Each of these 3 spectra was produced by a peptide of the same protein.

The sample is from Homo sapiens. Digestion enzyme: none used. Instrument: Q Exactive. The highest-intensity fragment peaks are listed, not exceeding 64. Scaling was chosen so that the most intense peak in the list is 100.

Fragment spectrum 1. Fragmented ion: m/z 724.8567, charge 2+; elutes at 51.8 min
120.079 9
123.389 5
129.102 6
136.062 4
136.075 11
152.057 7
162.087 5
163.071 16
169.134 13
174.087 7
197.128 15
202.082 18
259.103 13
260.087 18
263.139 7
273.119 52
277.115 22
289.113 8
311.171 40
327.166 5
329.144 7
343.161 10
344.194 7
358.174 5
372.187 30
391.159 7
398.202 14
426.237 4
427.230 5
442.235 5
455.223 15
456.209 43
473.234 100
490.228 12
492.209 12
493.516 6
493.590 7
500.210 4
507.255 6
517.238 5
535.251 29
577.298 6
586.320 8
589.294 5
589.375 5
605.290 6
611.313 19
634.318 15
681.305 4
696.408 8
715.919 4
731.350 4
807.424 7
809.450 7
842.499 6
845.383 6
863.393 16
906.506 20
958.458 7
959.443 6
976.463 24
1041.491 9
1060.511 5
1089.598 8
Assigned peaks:
136.075  immonium Y
163.071  y(2)
169.134  int PV-28
174.087  int NS-28
197.128  int PV
202.082  int NS
259.103  y(3)-18
260.087  y(3)-17
263.139  int VY
273.119  b(3)
277.115  y(3)
311.171  int PVN
329.144  int VND
343.161  int NDL
344.194  a(4)
358.174  y(4)-18
372.187  b(4)
398.202  int PVNS
455.223  y(5)-18
456.209  y(5)-17
473.234  y(5)
492.209  int YVND
507.255  a(5)
517.238  b(5)-18
535.251  b(5)
586.320  y(6)
634.318  b(6)
845.383  b(8)-18
863.393  b(8)
958.458  b(9)-18
959.443  b(9)-17
976.463  b(9)
Best candidate: SGQVYVNDLPVNSG - very strong, 99%

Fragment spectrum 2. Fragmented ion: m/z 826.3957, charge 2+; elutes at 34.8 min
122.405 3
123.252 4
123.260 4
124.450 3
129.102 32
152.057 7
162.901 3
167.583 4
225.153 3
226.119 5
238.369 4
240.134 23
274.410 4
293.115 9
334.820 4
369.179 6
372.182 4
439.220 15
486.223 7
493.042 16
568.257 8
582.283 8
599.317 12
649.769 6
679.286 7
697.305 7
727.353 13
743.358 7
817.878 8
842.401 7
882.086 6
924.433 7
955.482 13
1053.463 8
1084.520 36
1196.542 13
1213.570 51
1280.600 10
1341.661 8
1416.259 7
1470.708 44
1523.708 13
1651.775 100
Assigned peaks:
226.119  b(2)-17
293.115  y(2)-18
372.182  b(3)
439.220  y(3)
486.223  b(4)
568.257  y(4)
582.283  b(5)-17
599.317  b(5)
679.286  y(5)-18
697.305  y(5)
727.353  b(12)-17(2+)
817.878  p-17(2+)
842.401  b(7)
924.433  y(7)
955.482  b(8)
1053.463  y(8)
1084.520  b(9)
1196.542  b(10)-17
1213.570  b(10)
1280.600  y(10)
1341.661  b(11)
1470.708  b(12)
1523.708  y(12)
1651.775  p
Best candidate: KNENLENLEEKEY - very strong, 99%

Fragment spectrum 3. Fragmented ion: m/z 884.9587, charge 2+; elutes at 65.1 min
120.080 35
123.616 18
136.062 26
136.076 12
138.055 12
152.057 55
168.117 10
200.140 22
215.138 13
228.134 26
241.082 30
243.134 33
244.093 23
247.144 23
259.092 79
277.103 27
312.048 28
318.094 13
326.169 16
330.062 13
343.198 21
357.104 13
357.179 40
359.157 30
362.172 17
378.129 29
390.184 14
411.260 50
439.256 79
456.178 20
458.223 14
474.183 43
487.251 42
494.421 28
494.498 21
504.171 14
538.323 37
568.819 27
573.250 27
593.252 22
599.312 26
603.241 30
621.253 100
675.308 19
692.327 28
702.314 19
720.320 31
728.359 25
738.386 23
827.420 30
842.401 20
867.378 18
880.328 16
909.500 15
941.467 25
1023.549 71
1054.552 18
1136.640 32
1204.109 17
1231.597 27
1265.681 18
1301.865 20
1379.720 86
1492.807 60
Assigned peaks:
259.092  y(2)-18
277.103  y(2)
326.169  b(3)
357.179  int ENL
390.184  y(3)
411.260  a(4)
439.256  b(4)
538.323  b(5)
568.819  b(10)(2+)
728.359  y(6)-18
738.386  b(13)-17(2+)
842.401  y(7)-18
909.500  b(8)
1023.549  b(9)
1136.640  b(10)
1231.597  y(10)
1265.681  b(11)
1379.720  b(12)
1492.807  b(13)
Best candidate: [-17.0265]-QTLIVKNENLENLEE - very strong, 99%

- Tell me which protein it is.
  Glycoprotein integral membrane protein 1 (GINM1, Q9NU53).

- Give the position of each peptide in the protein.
  SGQVYVNDLPVNSG (69-82), QTLIVKNENLENLEE (89-103), KNENLENLEEKEY (94-106).

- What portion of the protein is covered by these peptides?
  The peptides include 32 of the 330 residues of the protein (10%).